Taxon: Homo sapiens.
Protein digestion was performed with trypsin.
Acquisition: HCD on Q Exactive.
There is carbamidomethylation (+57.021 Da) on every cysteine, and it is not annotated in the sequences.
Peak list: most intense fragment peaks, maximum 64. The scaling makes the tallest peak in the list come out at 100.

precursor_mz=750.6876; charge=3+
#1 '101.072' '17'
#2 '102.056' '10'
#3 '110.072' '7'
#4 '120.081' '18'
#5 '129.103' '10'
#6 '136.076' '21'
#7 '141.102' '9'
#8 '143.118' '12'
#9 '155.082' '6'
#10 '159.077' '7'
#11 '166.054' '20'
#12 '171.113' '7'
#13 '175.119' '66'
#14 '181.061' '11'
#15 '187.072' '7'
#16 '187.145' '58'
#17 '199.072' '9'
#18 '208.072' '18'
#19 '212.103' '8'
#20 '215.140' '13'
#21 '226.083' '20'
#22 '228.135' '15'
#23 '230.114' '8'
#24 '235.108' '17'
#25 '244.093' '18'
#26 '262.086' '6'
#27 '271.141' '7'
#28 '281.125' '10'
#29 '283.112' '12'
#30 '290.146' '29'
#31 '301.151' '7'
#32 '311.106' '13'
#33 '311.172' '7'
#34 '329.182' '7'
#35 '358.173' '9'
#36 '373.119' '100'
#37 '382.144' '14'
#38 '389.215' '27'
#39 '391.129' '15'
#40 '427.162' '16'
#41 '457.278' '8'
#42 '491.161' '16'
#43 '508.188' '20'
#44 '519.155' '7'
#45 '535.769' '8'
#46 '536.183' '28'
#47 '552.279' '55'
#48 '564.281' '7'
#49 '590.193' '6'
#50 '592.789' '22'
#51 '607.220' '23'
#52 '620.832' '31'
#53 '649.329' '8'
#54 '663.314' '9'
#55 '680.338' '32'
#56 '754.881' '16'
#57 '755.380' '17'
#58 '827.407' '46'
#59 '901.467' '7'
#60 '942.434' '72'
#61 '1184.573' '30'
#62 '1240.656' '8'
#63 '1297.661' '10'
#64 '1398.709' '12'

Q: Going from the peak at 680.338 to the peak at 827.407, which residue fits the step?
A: That is a gap of 147.069, so it matches phenylalanine (F) (residue mass 147.068).

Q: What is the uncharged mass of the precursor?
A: It comes to 2249.041 Da, via (m/z − 1.00728) × 3.

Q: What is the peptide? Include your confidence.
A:
- ENM(ox)YAVQTLK(gg)DFQYVDR (secure, 99%)

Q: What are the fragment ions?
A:
101.072  Q immonium
102.056  a1
120.081  F immonium
136.076  Y immonium
143.118  AV-CO internal
171.113  AV internal
175.119  y1
187.145  TL-CO internal
212.103  QT-H2O internal
215.140  TL internal
226.083  b2-H2O
228.135  VQ internal
230.114  QT internal
235.108  YA internal
244.093  b2
262.086  NM(ox) internal
283.112  M(ox)Y-CO internal
290.146  y2
311.106  M(ox)Y internal
311.172  VQT-H2O internal
329.182  VQT internal
358.173  K(gg)D internal
373.119  b3-H2O
382.144  M(ox)YA internal
389.215  y3
391.129  b3
457.278  TLK(gg) internal
536.183  b4-H2O
552.279  y4
592.789  y8++
607.220  b5-H2O
649.329  y9++
663.314  y5-NH3
680.338  y5
754.881  y11-H2O++
755.380  y11-NH3++
827.407  y6
942.434  y7
1184.573  y8
1297.661  y9
1398.709  y10

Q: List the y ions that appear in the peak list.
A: y1, y2, y3, y4, y5, y6, y7, y8, y9 and y10.

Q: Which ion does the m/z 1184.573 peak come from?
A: Identity of m/z 1184.573: y8 - the last 8 residues (KDFQYVDR), charge 1+.

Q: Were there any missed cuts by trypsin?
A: There are none.